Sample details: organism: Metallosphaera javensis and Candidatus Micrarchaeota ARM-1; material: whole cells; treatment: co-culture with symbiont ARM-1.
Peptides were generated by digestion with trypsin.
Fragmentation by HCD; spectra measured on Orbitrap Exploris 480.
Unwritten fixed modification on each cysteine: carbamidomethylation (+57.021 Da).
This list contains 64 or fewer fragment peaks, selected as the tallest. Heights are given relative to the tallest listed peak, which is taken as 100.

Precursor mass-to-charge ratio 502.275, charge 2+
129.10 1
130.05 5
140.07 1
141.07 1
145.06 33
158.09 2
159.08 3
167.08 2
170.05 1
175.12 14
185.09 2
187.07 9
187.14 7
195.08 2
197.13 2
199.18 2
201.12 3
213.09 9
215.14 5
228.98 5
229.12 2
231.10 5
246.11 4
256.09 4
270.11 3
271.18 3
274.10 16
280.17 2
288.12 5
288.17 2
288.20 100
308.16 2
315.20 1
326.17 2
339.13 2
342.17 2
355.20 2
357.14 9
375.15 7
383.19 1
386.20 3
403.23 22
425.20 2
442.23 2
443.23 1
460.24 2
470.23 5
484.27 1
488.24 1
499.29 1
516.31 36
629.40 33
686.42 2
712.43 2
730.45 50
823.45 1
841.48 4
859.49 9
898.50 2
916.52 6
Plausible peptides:
* SGETLIDIR (99%)
Modified residues: none | Elemental formula: C42H74N12O16 | Calculated monoisotopic mass: 1002.5346 Da | Share of listed intensity explained: 89% | Backbone bonds with an ion: 8 of 8 | Measured neutral mass: 1002.535 Da
Labelled peaks:
145.06: b2
158.09: y1-NH3
159.08: int. GE-CO
175.12: y1
187.07: int. GE
187.14: int. TL-CO
197.13: int. TL-H2O
201.12: int. ID-CO
213.09: int. ET-H2O
215.14: int. TL
229.12: int. ID
231.10: int. ET
246.11: a3
256.09: b3-H2O
270.11: int. GET-H2O
271.18: y2-NH3
274.10: b3
288.12: int. GET
288.20: y2
315.20: y5++
357.14: b4-H2O
375.15: b4
386.20: y3-NH3
403.23: y3
470.23: b5-H2O
488.24: b5
499.29: y4-NH3
516.31: y4
629.40: y5
712.43: y6-H2O
730.45: y6
841.48: y7-H2O
859.49: y7
898.50: y8-H2O
916.52: y8